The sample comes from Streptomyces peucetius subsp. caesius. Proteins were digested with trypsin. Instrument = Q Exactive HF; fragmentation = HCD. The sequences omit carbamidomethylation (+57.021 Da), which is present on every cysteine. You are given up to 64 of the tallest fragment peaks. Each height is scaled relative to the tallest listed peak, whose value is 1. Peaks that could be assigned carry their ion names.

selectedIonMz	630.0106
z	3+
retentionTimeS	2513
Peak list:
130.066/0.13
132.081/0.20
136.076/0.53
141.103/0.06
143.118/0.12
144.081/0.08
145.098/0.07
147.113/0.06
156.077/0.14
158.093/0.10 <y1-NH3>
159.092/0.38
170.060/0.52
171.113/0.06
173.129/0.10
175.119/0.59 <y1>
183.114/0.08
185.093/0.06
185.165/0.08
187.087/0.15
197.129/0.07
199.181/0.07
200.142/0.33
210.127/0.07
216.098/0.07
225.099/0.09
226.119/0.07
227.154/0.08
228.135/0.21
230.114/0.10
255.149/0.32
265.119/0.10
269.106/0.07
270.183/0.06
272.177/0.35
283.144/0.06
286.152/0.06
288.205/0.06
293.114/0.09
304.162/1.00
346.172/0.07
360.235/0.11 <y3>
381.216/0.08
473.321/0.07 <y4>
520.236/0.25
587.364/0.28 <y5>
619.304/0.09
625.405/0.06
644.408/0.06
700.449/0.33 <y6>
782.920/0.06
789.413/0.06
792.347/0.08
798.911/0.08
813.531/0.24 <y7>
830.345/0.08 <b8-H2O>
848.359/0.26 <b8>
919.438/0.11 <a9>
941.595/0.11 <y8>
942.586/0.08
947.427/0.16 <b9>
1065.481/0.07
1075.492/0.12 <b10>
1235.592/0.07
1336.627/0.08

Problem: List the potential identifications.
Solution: ETGRDTMGVQLINLGKR, 99%

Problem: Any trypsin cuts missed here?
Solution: 2 in total, after R4 and K16.